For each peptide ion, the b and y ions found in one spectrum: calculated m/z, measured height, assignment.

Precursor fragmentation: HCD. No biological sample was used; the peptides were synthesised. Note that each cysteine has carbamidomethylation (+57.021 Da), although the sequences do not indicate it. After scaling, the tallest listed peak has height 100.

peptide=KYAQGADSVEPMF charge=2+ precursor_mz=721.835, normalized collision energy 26
166.086=6 [y1] 292.166=1 [b2] 297.127=13 [y2] 363.203=1 [b3] 394.180=100 [y3] 411.193=1 [b8^2] 460.727=1 [b9^2] 491.261=2 [b4]
523.222=7 [y4] 525.249=5 [b10^2] 548.283=1 [b5] 573.775=22 [b11^2] 619.320=4 [b6] 622.291=1 [y5] 639.295=4 [b12^2] 734.347=4 [b7]
821.379=3 [b8] 824.349=1 [y7] 920.447=14 [b9] 952.408=1 [y9] 1049.490=88 [b10] 1080.467=1 [y10] 1151.504=1 [y11] 1277.583=4 [b12]

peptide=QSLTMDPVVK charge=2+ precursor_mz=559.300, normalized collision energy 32
147.113=22 [y1] 216.098=13 [b2] 246.181=27 [y2] 329.182=8 [b3] 345.250=1 [y3] 430.230=1 [b4] 442.302=100 [y4] 557.329=30 [y5]
676.297=1 [b6] 688.370=41 [y6] 789.417=59 [y7] 902.502=30 [y8] 989.534=12 [y9]

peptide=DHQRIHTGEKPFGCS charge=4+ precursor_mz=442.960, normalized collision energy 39
106.050=100 [y1] 127.050=4 [b2^2] 253.093=66 [b2] 266.081=3 [y2] 269.130=11 [b4^2] 325.672=5 [b5^2] 381.152=9 [b3] 394.202=26 [b6^2]
444.725=10 [b7^2] 473.236=16 [b8^2] 501.920=5 [b13^3] 537.253=33 [b4] 537.757=44 [b9^2] 601.805=13 [b10^2] 650.331=20 [b11^2] 650.337=20 [b5]
787.396=19 [b6] 1074.508=8 [b9]

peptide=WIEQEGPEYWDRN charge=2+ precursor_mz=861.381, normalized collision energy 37
133.061=2 [y1] 289.162=60 [y2] 300.171=33 [b2] 404.189=16 [y3] 429.213=14 [b3] 490.217=4 [y7^2] 590.268=31 [y4] 753.331=43 [y5]
882.374=4 [y6] 979.427=37 [y7] 1036.448=100 [y8] 1165.491=40 [y9] 1293.549=27 [y10] 1422.592=52 [y11] 1535.676=9 [y12]

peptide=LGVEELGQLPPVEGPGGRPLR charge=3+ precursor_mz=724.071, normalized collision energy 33
171.113=11 [b2] 175.119=35 [y1] 270.181=7 [b3] 271.182=3 [y4^2] 376.730=6 [y7^2] 385.256=26 [y3] 399.224=7 [b4] 405.241=51 [y8^2]
469.762=6 [y9^2] 528.266=11 [b5] 567.823=100 [y11^2] 616.349=6 [y12^2] 752.453=4 [y7] 809.474=32 [y8] 826.430=9 [b8] 893.478=28 [b18^2]
938.517=5 [y9] 939.515=4 [b9] 1029.061=5 [y20^2] 1036.567=9 [b10] 1037.585=99 [y10] 1134.638=19 [y11] 1231.691=3 [y12]

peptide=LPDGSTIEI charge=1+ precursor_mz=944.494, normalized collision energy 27
211.144=8 [b2] 261.145=6 [y2] 326.171=10 [b3] 383.193=16 [b4] 470.225=35 [b5] 571.272=93 [b6] 684.356=90 [b7] 813.399=100 [b8]
831.409=70 [y8]

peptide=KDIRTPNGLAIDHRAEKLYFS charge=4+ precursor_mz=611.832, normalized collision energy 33
106.050=9 [y1] 244.129=8 [b2] 253.118=40 [y2] 413.233=5 [b7^2] 416.182=3 [y3] 441.743=11 [b8^2] 483.921=2 [y12^3] 498.285=18 [b9^2]
507.274=3 [y8^2] 529.962=2 [b14^3] 533.804=27 [b10^2] 575.804=100 [y9^2] 590.346=14 [b11^2] 596.655=8 [b16^3] 614.362=3 [b5] 633.317=5 [y10^2]
639.354=36 [b17^3] 647.859=40 [b12^2] 657.361=3 [y5] 677.048=11 [b18^3] 689.859=3 [y11^2] 716.389=5 [b13^2] 725.378=12 [y12^2] 731.403=9 [b19^3]
734.399=15 [y19^3] 772.741=25 [y20^3] 780.425=3 [b20^3] 781.920=5 [y13^2] 786.403=4 [y6] 810.431=6 [y14^2] 825.458=4 [b7] 867.452=5 [y15^2]
882.479=6 [b8] 894.479=5 [b16^2] 995.563=3 [b9] 1066.600=4 [b10] 1294.711=2 [b12]